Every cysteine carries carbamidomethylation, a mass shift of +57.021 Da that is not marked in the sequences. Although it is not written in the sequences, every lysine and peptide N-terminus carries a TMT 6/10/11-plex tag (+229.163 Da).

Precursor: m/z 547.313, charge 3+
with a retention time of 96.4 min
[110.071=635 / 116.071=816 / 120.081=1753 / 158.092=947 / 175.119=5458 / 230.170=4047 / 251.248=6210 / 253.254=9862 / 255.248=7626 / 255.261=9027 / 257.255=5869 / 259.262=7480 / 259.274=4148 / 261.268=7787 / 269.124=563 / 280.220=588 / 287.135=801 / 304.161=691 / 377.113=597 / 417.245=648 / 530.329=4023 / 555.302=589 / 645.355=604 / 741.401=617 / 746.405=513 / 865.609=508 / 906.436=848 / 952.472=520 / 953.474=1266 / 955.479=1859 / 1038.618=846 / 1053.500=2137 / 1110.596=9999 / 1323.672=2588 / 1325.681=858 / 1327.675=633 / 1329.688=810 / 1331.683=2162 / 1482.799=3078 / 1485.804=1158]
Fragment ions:
mz,ion
175.119,y1
304.161,y2
417.245,y3
530.329,y4
645.355,y5
746.405,y6
906.436,y7
1053.500,y8
1110.596,b5
158.092,y1-NH3
287.135,y2-NH3
377.113,internal-CTD
120.081,imm. F
230.170,tag ion
Proposed peptides: {"KFCTDIIER": "99%"}
Chemical formula: C67[13C]8H124N16[15N]2O20S
Matched intensity: 30%
Bonds covered: 8 of 8
Protein: Golgi apparatus protein 1 (MGAL_10B091160, A0A8B6HJY5)
Residues: 951-959
Taxon: Mytilus galloprovincialis
Stretches of unproven order: none

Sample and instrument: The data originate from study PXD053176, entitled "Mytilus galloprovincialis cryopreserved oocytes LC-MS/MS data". Origin (species): Mytilus galloprovincialis. Conditions of this sample: material: oocytes; multiplexed conditions: seawater control, DMSO 1.5 M, ethylene glycol 1.5 M, each cryoprotectant with flash freezing or monitored slow freezing; fraction: 5. Digestion enzyme: trypsin. Acquisition instrument: LTQ Orbitrap Elite.